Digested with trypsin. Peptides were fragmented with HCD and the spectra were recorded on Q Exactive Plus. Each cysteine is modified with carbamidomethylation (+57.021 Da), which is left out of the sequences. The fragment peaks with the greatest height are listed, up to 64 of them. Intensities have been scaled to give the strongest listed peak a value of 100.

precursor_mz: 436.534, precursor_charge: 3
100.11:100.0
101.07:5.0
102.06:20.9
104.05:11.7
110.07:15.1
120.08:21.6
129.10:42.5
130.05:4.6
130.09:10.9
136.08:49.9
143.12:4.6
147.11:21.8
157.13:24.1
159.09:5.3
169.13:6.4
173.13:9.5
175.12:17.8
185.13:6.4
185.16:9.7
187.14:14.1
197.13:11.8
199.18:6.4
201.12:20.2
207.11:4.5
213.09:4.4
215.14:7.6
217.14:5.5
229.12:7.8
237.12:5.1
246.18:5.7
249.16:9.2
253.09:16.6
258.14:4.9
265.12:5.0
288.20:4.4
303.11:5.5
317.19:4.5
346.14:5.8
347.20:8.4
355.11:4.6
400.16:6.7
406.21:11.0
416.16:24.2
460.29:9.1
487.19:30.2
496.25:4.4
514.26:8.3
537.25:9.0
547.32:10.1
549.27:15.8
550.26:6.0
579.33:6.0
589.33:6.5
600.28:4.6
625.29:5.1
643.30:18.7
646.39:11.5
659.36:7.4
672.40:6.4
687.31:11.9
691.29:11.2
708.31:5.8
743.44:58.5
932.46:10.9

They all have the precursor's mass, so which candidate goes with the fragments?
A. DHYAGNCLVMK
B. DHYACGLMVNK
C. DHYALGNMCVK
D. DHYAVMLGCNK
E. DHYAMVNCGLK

DHYALGNMCVK, choice C. Ion types: b and y; matched: 4 for A, 4 for B, 9 for C, 4 for D and 4 for E.

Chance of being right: 99%
Fragment ions: 136.08 [Imm-Y], 129.10 [y1-H2O], 487.19 [b4], 416.16 [b3], 147.11 [y1], 253.09 [b2], 110.07 [Imm-H], 104.05 [Imm-M], 691.29 [y6-NH3], 406.21 [y3], 130.09 [y1-NH3], 537.25 [y4], 708.31 [y6], 246.18 [y2], 303.11 [int GNM], 600.28 [b5]